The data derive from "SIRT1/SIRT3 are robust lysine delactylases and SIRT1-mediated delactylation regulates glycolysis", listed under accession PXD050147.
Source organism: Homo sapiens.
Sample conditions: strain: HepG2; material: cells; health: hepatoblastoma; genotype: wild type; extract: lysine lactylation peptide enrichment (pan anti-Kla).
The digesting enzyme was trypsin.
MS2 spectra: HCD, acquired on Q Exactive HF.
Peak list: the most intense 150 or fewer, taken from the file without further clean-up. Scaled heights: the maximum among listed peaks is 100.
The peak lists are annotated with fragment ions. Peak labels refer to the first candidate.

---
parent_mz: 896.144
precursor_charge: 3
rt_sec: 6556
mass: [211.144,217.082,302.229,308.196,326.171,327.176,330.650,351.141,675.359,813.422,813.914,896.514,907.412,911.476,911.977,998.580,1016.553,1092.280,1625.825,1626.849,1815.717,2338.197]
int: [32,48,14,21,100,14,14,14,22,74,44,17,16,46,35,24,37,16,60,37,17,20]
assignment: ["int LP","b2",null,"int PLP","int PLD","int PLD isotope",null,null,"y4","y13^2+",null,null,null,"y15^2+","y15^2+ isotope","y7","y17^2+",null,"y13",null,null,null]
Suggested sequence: SELPLDPLPVPTEEGNPLLK(lac)HYR (0.35)
Observed mass: 2685.410 Da